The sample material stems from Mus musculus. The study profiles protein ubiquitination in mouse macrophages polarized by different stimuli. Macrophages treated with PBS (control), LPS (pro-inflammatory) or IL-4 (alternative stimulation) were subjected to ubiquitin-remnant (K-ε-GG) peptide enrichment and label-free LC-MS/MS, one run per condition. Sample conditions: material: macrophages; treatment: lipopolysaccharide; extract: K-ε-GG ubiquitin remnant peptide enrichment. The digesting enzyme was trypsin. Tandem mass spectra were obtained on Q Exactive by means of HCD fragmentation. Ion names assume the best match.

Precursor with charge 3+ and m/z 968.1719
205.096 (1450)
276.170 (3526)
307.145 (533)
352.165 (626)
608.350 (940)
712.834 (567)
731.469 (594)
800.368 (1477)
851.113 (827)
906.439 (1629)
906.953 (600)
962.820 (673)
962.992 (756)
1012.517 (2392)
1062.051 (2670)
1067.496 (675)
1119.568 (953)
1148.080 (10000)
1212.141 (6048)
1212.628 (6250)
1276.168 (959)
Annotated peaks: [(1067.496, "y10"), (800.368, "y14²⁺"), (906.439, "y16²⁺ +VL"), (962.992, "y17²⁺ +I"), (1012.517, "y18²⁺ +V"), (1062.051, "y19²⁺ +V"), (1119.568, "y20²⁺ +D"), (1148.080, "y21²⁺ +G"), (1212.141, "y22²⁺ +K"), (1276.168, "y23²⁺ +K"), (851.113, "y23³⁺"), (205.096, "b2 +GF"), (352.165, "b3 +F"), (608.350, "b5 +KK"), (276.170, "FK internal")]
Suggested sequence: GFFKKGDVVIVLTGW(diox)RPGSGFTNTMR [very low]